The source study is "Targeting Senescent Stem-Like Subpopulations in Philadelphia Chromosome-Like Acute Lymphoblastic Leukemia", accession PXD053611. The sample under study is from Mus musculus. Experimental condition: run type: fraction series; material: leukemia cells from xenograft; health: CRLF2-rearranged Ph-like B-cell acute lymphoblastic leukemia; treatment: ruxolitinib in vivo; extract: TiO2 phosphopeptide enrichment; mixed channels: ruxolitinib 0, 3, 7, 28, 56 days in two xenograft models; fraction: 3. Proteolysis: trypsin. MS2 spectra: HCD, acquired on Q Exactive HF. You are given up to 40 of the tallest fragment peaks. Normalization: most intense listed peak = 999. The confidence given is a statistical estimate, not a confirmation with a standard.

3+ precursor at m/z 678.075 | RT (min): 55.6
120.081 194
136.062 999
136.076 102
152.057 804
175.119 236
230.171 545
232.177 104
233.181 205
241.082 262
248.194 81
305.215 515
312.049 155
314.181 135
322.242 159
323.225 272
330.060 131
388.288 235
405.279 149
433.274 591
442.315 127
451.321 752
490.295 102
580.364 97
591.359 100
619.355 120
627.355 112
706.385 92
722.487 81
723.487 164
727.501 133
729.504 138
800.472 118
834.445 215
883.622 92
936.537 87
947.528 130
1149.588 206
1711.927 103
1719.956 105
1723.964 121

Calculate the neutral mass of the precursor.
Neutral mass: 2031.203 Da; formula: (m/z − 1.00728) × 3.

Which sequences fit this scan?
(tmtpro)-QWSQLSDK(tmtpro)K(tmtpro) - 99%

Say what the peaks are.
m/z 305.215: cleaved tag
m/z 405.279: a1
m/z 433.274: b1
m/z 442.315: y2 2+
m/z 451.321: y1
m/z 591.359: a2
m/z 619.355: b2
m/z 706.385: b3
m/z 800.472: y8 2+
m/z 834.445: b4
m/z 883.622: y2
m/z 947.528: b5
m/z 1149.588: b7

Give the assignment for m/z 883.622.
m/z 883.622: y2, the last 2 residues (KK), charge 1+.